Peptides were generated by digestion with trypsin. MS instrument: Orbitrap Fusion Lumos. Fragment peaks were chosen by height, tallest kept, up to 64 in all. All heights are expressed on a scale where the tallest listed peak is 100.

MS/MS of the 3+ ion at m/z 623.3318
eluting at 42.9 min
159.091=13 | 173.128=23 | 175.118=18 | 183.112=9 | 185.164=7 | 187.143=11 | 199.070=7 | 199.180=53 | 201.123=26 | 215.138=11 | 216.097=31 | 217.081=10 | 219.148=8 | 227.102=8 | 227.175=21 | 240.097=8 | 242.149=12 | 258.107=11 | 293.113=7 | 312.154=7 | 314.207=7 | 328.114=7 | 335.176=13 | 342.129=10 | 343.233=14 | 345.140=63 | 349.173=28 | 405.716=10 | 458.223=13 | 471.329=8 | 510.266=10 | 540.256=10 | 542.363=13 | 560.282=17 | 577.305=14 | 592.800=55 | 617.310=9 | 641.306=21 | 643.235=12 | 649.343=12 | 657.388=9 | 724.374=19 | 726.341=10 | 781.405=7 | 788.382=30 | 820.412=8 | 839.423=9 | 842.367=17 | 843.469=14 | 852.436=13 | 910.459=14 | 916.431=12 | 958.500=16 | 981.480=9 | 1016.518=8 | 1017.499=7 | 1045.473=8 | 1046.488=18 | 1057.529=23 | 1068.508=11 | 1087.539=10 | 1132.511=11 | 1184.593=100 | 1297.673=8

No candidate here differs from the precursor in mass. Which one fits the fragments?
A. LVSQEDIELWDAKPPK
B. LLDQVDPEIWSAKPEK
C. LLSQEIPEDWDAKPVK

Option C: LLSQEIPEDWDAKPVK.

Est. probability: 99%
Peak identities: 159.091 = Imm-W | 199.180 = a2 | 227.175 = b2 | 314.207 = b3 | 342.129 = PED internal | 343.233 = y3 | 345.140 = SQE internal | 458.223 = LSQE internal | 471.329 = y4 | 542.363 = y5 | 592.800 = y10^2 | 643.235 = PEDWD internal | 649.343 = y11^2 | 657.388 = y6 | 843.469 = y7 | 852.436 = b15-H2O^2 | 958.500 = y8 | 1087.539 = y9 | 1184.593 = y10 | 1297.673 = y11